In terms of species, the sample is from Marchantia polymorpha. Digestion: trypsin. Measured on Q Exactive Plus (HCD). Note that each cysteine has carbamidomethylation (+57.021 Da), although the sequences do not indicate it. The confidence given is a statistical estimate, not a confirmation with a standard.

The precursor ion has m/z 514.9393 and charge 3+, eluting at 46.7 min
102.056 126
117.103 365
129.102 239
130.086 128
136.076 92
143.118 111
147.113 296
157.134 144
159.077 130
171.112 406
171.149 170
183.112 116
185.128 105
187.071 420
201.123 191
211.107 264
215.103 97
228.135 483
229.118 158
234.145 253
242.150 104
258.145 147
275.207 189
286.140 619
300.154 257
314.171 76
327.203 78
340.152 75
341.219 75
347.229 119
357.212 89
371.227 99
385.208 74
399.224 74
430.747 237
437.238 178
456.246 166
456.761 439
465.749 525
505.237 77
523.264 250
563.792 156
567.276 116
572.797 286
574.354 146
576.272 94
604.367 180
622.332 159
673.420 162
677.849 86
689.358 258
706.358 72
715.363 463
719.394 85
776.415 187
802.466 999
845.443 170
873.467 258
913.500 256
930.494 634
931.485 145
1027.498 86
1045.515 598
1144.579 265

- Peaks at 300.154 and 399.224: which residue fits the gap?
  For a gap of 99.070, the match is valine (V), with residue mass 99.068.

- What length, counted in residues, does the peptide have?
  15 residues long.

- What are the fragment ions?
  102.056 (imm E) | 129.102 (y1-H2O) | 130.086 (y1-NH3) | 143.118 (a2) | 147.113 (y1) | 159.077 (GE-CO internal) | 171.112 (b2) | 183.112 (SL-H2O internal) | 187.071 (GE internal) | 201.123 (SL internal) | 211.107 (EV-H2O internal) | 215.103 (VD internal) | 229.118 (EV internal) | 258.145 (EK internal) | 275.207 (y2) | 286.140 (GEV internal) | 300.154 (b3) | 314.171 (VVD internal) | 371.227 (a4) | 385.208 (GEVV internal) | 399.224 (b4) | 437.238 (y8²⁺) | 465.749 (y9²⁺) | 523.264 (y10²⁺) | 563.792 (y11-H2O²⁺) | 572.797 (y11²⁺) | 604.367 (y5) | 622.332 (y12²⁺) | 677.849 (y13-H2O²⁺) | 706.358 (y14-H2O²⁺) | 715.363 (y14²⁺) | 719.394 (y6) | 776.415 (y7) | 873.467 (y8) | 930.494 (y9) | 1027.498 (y10-H2O) | 1045.515 (y10) | 1144.579 (y11)

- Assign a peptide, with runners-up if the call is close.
  IGEVVDGPGDSLEKK - confident
Probably co-isolated: VQEVNLISK/2 at m/z 515.30, with 228.135 (b2) | 234.145 (y2) | 347.229 (y3) | 456.246 (b4) | 574.354 (y5) | 673.420 (y6) | 802.466 (y7)